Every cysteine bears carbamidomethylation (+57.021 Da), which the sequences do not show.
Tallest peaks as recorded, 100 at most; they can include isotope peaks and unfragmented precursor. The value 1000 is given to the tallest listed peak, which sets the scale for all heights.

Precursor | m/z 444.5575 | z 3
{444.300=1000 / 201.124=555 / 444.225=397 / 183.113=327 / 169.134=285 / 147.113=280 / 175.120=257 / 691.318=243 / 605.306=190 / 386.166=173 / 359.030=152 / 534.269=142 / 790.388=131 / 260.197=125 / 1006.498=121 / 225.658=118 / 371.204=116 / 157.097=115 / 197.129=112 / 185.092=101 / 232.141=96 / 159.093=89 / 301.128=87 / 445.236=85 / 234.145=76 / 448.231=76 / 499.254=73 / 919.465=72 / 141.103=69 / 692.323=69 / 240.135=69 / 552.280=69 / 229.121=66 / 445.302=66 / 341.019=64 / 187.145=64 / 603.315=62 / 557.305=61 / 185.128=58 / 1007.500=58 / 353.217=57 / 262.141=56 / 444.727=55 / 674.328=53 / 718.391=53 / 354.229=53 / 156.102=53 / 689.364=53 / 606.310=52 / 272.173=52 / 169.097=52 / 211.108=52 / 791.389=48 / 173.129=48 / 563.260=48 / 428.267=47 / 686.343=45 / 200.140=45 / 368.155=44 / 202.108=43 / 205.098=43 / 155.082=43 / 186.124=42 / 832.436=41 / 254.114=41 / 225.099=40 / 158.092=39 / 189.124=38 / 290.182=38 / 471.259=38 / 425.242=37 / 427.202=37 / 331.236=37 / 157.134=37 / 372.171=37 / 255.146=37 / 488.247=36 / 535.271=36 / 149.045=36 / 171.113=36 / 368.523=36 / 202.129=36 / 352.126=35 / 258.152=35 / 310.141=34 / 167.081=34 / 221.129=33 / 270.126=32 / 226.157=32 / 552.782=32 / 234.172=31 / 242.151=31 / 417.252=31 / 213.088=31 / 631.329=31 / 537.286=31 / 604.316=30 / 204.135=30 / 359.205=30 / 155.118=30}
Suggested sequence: EVPSSNIAYHSK
Confidence: very high
Modifications: none
Formula: C58H90N16O20
Calculated monoisotopic mass: 1330.6517 Da
Mass error: -0.8 ppm
Matched intensity: 26%
Source protein: Fatty acid synthase (O01678)
Assigned peaks: y1 = 147.11, y2 = 234.15, y3 = 371.20, y4 = 534.27, y5 = 605.31, y6 = 718.39, y7 = 832.44, y8 = 919.47, y9 = 1006.50, y10^2 = 552.28, y10^3 = 368.52, b2 = 229.12, b2-H2O = 211.11, a2 = 201.12, internal PSSN = 386.17, internal PSSNI = 499.25, a2 iso1 = 202.13, y4 iso1 = 535.27, y10^2 iso1 = 552.78, y5 iso1 = 606.31, y9 iso1 = 1007.50

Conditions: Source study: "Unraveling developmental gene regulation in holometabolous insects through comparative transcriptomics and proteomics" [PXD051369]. Sample: Bombyx mori. Sample conditions: material: whole animal; time: pupa, day 3 post-pupation; stage: pupa. Peptides were generated by digestion with trypsin. Spectra were recorded on Orbitrap Exploris 480 using HCD fragmentation.